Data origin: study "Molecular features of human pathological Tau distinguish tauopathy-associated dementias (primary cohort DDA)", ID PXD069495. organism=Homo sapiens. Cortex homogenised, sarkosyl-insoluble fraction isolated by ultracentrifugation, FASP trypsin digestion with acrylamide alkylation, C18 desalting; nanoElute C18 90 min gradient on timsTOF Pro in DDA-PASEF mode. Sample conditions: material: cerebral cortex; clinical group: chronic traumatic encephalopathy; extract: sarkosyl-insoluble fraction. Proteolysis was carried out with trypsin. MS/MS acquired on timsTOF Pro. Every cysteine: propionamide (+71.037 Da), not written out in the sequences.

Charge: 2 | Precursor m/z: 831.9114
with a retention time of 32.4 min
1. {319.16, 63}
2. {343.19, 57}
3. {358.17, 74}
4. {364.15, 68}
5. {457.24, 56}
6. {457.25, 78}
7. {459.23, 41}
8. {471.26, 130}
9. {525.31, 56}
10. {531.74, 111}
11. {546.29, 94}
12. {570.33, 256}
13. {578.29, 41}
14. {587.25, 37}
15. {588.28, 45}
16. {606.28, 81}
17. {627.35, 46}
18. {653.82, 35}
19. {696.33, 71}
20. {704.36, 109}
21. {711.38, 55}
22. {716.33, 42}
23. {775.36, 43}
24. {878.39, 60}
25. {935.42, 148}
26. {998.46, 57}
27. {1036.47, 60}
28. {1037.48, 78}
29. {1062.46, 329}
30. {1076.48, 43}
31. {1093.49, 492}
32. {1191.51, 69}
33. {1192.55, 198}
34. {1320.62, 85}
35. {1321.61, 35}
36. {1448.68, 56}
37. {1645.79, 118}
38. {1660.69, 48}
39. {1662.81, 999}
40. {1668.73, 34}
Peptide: ITGAQVGTGCGTLNDGK - secure
Calculated mass: 1661.8043 Da
Precursor mass error: +2.4 ppm
Organism: Homo sapiens
Precursor neutral mass: 1661.808 Da
Order not fixed by the main ion series: G11-T12, L13-N14, D15-K17
Assignments:
1. {319.16, 63} "y3"
2. {343.19, 57} "b4"
3. {358.17, 74} "internal TGAQ"
4. {364.15, 68} "unknown"
5. {457.24, 56} "unknown"
6. {457.25, 78} "unknown"
7. {459.23, 41} "unknown"
8. {471.26, 130} "b5"
9. {525.31, 56} "unknown"
10. {531.74, 111} "unknown"
11. {546.29, 94} "y5"
12. {570.33, 256} "b6"
13. {578.29, 41} "unknown"
14. {587.25, 37} "unknown"
15. {588.28, 45} "y12-NH3++"
16. {606.28, 81} "unknown"
17. {627.35, 46} "b7"
18. {653.82, 35} "unknown"
19. {696.33, 71} "y14++"
20. {704.36, 109} "y7"
21. {711.38, 55} "unknown"
22. {716.33, 42} "y15-NH3++"
23. {775.36, 43} "y16++"
24. {878.39, 60} "y8"
25. {935.42, 148} "y9"
26. {998.46, 57} "b11-H2O"
27. {1036.47, 60} "y10"
28. {1037.48, 78} "unknown"
29. {1062.46, 329} "unknown"
30. {1076.48, 43} "y11-NH3"
31. {1093.49, 492} "y11"
32. {1191.51, 69} "unknown"
33. {1192.55, 198} "y12"
34. {1320.62, 85} "y13"
35. {1321.61, 35} "unknown"
36. {1448.68, 56} "y15"
37. {1645.79, 118} "unknown"
38. {1660.69, 48} "unknown"
39. {1662.81, 999} "parent"
40. {1668.73, 34} "unknown"